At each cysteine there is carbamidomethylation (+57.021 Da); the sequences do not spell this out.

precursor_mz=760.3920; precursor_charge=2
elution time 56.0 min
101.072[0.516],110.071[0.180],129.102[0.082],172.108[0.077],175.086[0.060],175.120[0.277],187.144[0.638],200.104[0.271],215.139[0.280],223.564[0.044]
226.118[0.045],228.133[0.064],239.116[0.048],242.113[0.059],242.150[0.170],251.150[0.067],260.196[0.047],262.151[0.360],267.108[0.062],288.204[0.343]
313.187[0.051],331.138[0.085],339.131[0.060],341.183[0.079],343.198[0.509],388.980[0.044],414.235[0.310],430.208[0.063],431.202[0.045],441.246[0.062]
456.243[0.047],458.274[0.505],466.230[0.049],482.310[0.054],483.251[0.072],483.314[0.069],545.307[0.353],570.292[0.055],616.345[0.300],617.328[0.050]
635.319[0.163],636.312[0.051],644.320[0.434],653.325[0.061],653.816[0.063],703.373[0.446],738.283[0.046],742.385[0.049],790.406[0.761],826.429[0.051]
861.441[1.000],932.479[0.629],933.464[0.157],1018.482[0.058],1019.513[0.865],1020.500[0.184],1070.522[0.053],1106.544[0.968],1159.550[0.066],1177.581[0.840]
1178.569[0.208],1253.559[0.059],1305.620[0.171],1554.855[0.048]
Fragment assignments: 175.120 y1 +R, 262.151 y2 +S, 458.274 y4 +PV, 545.307 y5 +S, 616.345 y6 +A, 703.373 y7 +S, 790.406 y8 +S, 861.441 y9 +A, 932.479 y10 +A, 1019.513 y11 +S, 1106.544 y12 +S, 1177.581 y13 +A, 653.325 y14^2+ +Q, 215.139 b2 +TL, 343.198 b3 +Q, 414.235 b4 +A, 1159.550 b13, 441.246 y4-NH3, 644.320 y14-H2O^2+, 483.251 b5-H2O, 570.292 b6-H2O, 187.144 a2, 172.108 internal QA-CO, 200.104 internal QA, 242.150 internal LQ, 313.187 internal LQA, 101.072 imm. Q
Likeliest peptide: TLQASSAASSASPVSR
Reliability: 0.99
Mods: none | Monoisotopic mass: 1518.7638 Da | Backbone bonds with an ion: 14 of 15 | Protein: DNA repair protein XRCC1 (XRCC1, P18887) | Species: Homo sapiens | Neutral mass: 1518.769 Da

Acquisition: Organism(s): Homo sapiens. The sample: material: colorectal tissue, microdissected cells (FFPE); clinical group: adenoma. The fragmentation method was HCD.